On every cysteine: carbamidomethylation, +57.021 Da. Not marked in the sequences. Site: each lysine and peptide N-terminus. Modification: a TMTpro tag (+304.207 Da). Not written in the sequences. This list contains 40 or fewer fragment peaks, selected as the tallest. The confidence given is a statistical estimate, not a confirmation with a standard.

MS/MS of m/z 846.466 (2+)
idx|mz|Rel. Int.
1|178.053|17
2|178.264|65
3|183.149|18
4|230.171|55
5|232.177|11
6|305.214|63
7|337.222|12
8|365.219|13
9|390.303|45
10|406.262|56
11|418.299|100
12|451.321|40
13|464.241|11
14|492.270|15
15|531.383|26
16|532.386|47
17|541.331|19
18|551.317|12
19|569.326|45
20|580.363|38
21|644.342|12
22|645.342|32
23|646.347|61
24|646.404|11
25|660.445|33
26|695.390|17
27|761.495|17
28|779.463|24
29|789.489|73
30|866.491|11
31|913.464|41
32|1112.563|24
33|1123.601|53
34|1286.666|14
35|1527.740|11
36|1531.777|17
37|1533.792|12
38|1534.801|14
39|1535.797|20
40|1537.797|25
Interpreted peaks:
y1 451.321
y2 580.363
y3 695.390
y5 913.464
y7 1123.601
y8 1286.666
b1 406.262
b2 569.326
b4 779.463
b5 866.491
b7 1112.563
b2-H2O 551.317
a2 541.331
intact tag 305.214
Proposed peptide: TYPISMDEK
Confidence in the match: confident
Competing matches: none in contention
Modified residues: only the fixed ones
Chemical formula: C63[13C]14H124N12[15N]4O23S
Theoretical neutral mass: 1690.9097 Da
Explained intensity: 37%
Backbone bonds with an ion: 7 of 8
From protein: Apolipoprotein C-II (Apoc2, Q05020)
Position in protein: 59-67

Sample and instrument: organism=Mus musculus. Conditions of this sample: material: heart. Proteins were cut into peptides with trypsin. MS instrument: Orbitrap Fusion Lumos | fragmentation: HCD.